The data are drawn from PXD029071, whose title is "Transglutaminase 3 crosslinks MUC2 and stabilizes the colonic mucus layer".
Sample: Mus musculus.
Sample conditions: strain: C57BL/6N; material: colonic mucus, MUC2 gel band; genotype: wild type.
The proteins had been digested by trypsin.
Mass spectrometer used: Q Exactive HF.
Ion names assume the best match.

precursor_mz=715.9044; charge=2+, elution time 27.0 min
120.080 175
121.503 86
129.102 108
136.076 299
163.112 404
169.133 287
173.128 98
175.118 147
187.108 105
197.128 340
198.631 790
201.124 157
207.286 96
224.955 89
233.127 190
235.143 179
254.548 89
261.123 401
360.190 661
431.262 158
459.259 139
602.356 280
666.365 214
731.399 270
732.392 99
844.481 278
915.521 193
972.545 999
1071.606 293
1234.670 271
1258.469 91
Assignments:
y1 175.12
y6 602.36
y7 731.40
y8 844.48
y9 915.52
y10 972.55
y11 1071.61
y12 1234.67
y13^2 666.37
b2 197.13
b3 360.19
b4 459.26
a2 169.13
a4 431.26
internal-TV-CO 173.13
internal-TV 201.12
internal-PY-CO 233.13
internal-PY 261.12
imm(Y) 136.08
Matches:
1. VPYVGALQ[+0.9840]GGLTVR	very high
Chemical formula: C65H107N17O19; Calculated monoisotopic mass: 1429.7929 Da; Bonds covered: 9 of 13; Species: Mus musculus; Precursor neutral mass: 1429.794 Da; Residues whose order the peaks leave open: G9-V13